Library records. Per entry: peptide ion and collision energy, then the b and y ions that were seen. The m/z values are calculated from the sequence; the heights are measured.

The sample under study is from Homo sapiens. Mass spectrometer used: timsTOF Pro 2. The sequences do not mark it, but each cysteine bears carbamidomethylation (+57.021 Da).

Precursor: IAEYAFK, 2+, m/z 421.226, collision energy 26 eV
- 728.361 (100) <y6+>
- 657.324 (55) <y5+>
- 528.282 (19) <y4+>
- 365.218 (71) <y3+>
- 294.181 (69) <y2+>

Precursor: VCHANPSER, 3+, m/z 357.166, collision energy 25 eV
- 673.326 (57) <y6+>
- 602.289 (48) <y5+>
- 488.246 (100) <y4+>
- 397.165 (9) <b3+>
- 391.194 (61) <y3+>
- 260.106 (22) <b2+>

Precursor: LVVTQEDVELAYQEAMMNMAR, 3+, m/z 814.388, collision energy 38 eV
- 1557.686 (16) <y13+>
- 1428.643 (42) <y12+>
- 1315.559 (8) <y11+>
- 1244.522 (66) <y10+>
- 1197.636 (24) <b11+>
- 1126.599 (8) <b10+>
- 1081.459 (54) <y9+>
- 1013.515 (98) <b9+>
- 953.400 (97) <y8+>
- 884.472 (36) <b8+>
- 824.358 (100) <y7+>
- 785.404 (41) <b7+>
- 779.347 (18) <y13++>
- 753.320 (88) <y6+>
- 670.377 (11) <b6+>
- 622.765 (10) <y10++>
- 622.280 (35) <y5+>
- 541.334 (42) <b5+>
- 541.233 (44) <y9++>
- 491.239 (93) <y4+>
- 413.276 (8) <b4+>
- 377.197 (47) <y3+>
- 312.228 (44) <b3+>
- 246.156 (52) <y2+>

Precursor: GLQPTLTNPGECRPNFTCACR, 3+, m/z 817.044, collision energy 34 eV
- 1140.009 (10) <y19++>
- 1075.980 (100) <y18++>
- 1027.454 (17) <y17++>
- 1025.429 (6) <y8+>
- 976.930 (24) <y16++>
- 920.388 (16) <y15++>
- 869.864 (20) <y14++>
- 825.446 (13) <b8+>
- 814.333 (10) <y6+>
- 812.843 (23) <y13++>
- 764.316 (7) <y12++>
- 735.805 (21) <y11++>
- 711.404 (8) <b7+>
- 671.284 (19) <y10++>
- 610.356 (13) <b6+>
- 591.269 (17) <y9++>
- 566.217 (6) <y4+>
- 497.272 (13) <b5+>
- 396.224 (11) <b4+>
- 299.171 (28) <b3+>

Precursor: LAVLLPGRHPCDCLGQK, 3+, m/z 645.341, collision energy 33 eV
- 1424.652 (24) <y12+>
- 1270.578 (21) <y10+>
- 977.418 (8) <y8+>
- 910.967 (8) <y16++>
- 880.365 (9) <y7+>
- 875.448 (21) <y15++>
- 825.914 (19) <y14++>
- 769.372 (26) <y13++>
- 720.334 (18) <y6+>
- 712.830 (100) <y12++>
- 665.358 (9) <b12++>
- 664.303 (51) <y11++>
- 605.308 (74) <y5+>
- 489.213 (36) <y8++>
- 445.277 (29) <y4+>
- 397.281 (62) <b4+>
- 332.193 (50) <y3+>
- 284.197 (40) <b3+>

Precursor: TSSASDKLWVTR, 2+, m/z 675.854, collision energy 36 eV
- 1162.621 (38) <y10+>
- 1075.589 (31) <y9+>
- 1075.542 (13) <b10+>
- 1004.552 (100) <y8+>
- 976.473 (76) <b9+>
- 917.520 (35) <y7+>
- 802.493 (55) <y6+>
- 790.394 (31) <b8+>
- 677.310 (68) <b7+>
- 674.398 (27) <y5+>
- 561.314 (82) <y4+>
- 549.215 (49) <b6+>
- 434.188 (22) <b5+>
- 375.235 (33) <y3+>